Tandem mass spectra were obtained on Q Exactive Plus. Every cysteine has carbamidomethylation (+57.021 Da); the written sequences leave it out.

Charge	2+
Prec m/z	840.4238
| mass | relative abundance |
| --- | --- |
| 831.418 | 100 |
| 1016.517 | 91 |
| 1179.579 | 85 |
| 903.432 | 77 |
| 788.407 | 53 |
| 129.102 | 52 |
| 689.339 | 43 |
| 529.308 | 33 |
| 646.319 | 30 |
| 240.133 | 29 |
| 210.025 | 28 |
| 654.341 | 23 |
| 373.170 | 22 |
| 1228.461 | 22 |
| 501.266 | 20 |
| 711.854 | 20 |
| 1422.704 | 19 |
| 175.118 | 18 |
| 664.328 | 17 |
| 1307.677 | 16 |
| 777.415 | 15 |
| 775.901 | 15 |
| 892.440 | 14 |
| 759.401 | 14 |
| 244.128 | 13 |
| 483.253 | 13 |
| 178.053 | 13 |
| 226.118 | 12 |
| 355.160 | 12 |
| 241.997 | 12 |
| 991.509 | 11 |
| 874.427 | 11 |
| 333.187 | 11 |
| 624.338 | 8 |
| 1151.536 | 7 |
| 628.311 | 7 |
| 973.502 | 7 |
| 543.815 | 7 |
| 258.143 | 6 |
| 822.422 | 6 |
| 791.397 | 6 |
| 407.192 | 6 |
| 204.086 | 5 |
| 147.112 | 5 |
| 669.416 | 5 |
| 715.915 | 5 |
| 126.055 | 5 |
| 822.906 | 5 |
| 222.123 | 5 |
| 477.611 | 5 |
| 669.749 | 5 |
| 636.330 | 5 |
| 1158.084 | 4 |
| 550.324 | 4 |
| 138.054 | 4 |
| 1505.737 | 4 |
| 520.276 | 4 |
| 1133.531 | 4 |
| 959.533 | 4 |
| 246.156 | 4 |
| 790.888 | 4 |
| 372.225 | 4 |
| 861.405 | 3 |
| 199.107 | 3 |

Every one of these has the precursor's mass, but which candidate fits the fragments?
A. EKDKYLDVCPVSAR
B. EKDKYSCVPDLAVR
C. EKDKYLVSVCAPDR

Best fit: A
Matched b and y ions by option: 23 for A, 13 for B and 15 for C.

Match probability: 99%
Marked peaks:
ion	m/z
y1	175.118
b2-H2O	240.133
KD internal	244.128
y2	246.156
b2	258.143
y3	333.187
b3-H2O	355.160
KDK internal	372.225
b3	373.170
DKY internal	407.192
b4-H2O	483.253
b4	501.266
DKYL internal	520.276
y5	529.308
a5	636.330
b5-H2O	646.319
y11 2+	654.341
b5	664.328
y6	689.339
y12 2+	711.854
b6-H2O	759.401
y13 2+	775.901
b6	777.415
y7	788.407
p-H2O 2+	831.418
b7-H2O	874.427
b7	892.440
y8	903.432
b8-H2O	973.502
b8	991.509
y9	1016.517
b9-H2O	1133.531
b9	1151.536
y10	1179.579
y11	1307.677
y12	1422.704
b13	1505.737